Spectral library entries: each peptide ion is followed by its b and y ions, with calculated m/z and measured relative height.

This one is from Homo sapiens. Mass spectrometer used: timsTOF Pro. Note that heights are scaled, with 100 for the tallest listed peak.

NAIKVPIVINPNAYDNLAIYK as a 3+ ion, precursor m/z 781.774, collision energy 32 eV
(299.17,28%) [b3] (312.20,62%) [b6^2+]
(418.27,62%) [b8^2+] (423.26,77%) [y3]
(474.82,68%) [b9^2+] (494.30,50%) [y4]
(526.33,65%) [b5] (641.33,100%) [y11^2+]
(736.47,38%) [b7] (836.45,7%) [y7]
(948.62,67%) [b9] (1062.67,30%) [b10]

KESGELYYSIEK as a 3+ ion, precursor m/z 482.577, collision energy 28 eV
(258.14,45%) [b2] (276.16,31%) [y2]
(320.17,46%) [y5^2+] (322.67,57%) [b6^2+]
(389.24,42%) [y3] (402.20,48%) [b4]
(476.27,32%) [y4] (529.25,70%) [b9^2+]
(531.24,48%) [b5] (639.33,100%) [y5]
(644.32,46%) [b6] (802.40,32%) [y6]
(807.39,44%) [b7] (915.48,36%) [y7]
(970.45,23%) [b8]

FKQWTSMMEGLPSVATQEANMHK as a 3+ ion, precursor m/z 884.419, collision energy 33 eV
(590.31,63%) [b4] (600.29,57%) [y5]
(613.77,62%) [b10^2+] (656.82,84%) [y12^2+]
(670.31,100%) [b11^2+] (713.36,58%) [y13^2+]
(718.84,65%) [b12^2+] (778.39,78%) [b6]
(857.39,55%) [y7] (909.43,59%) [b7]
(937.43,66%) [y17^2+] (1169.51,44%) [b9]
(1215.58,40%) [y11] (1226.53,63%) [b10]
(1253.07,37%) [b22^2+] (1312.63,34%) [y12]
(1339.62,9%) [b11]

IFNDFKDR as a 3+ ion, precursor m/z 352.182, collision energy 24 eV
(283.16,99%) [y4^2+] (340.67,100%) [y5^2+]
(383.20,62%) [b6^2+] (397.69,90%) [y6^2+]
(418.24,93%) [y3] (565.31,45%) [y4]
(680.34,34%) [y5] (794.38,76%) [y6]

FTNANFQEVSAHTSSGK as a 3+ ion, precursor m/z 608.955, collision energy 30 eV
(363.17,94%) [b3] (378.20,47%) [y4]
(387.69,75%) [y8^2+] (434.20,34%) [b4]
(437.22,75%) [y9^2+] (479.25,59%) [y5]
(548.25,44%) [b5] (616.30,84%) [y6]
(639.31,79%) [y12^2+] (687.34,92%) [y7]
(695.31,42%) [b6] (696.33,56%) [y13^2+]
(731.85,22%) [y14^2+] (774.37,51%) [y8]
(788.87,45%) [y15^2+] (823.37,8%) [b7]
(839.40,100%) [y16^2+] (873.44,50%) [y9]
(1002.49,43%) [y10] (1130.54,43%) [y11]

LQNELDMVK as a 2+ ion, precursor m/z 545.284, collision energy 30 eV
(377.22,57%) [y3] (492.25,60%) [y4]
(605.33,43%) [y5] (713.35,100%) [b6]
(734.38,48%) [y6] (848.42,54%) [y7]
(976.48,36%) [y8]

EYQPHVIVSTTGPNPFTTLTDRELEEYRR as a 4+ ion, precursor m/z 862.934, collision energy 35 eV
(293.11,44%) [b2] (421.17,71%) [b3]
(494.28,17%) [y3] (518.22,22%) [b4]
(527.27,56%) [b9^2+] (575.80,63%) [y8^2+]
(577.80,62%) [b10^2+] (633.32,15%) [y9^2+]
(655.28,34%) [b5] (754.35,73%) [b6]
(790.90,18%) [y12^2+] (810.90,58%) [b15^2+]
(841.43,77%) [y13^2+] (865.45,5%) [y6]
(867.44,29%) [b7] (963.49,100%) [y15^2+]
(966.50,26%) [b8] (994.50,28%) [y7]
(1020.51,12%) [y16^2+] (1053.54,30%) [b9]
(1069.04,50%) [y17^2+] (1097.55,50%) [y18^2+]
(1154.58,11%) [b10] (1255.63,32%) [b11]
(1349.18,55%) [b24^2+]

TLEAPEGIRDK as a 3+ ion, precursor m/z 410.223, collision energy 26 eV
(407.72,87%) [y7^2+] (443.24,100%) [y8^2+]
(531.32,80%) [y4] (564.31,99%) [y10^2+]
(588.35,80%) [y5] (717.39,44%) [y6]
(814.44,81%) [y7]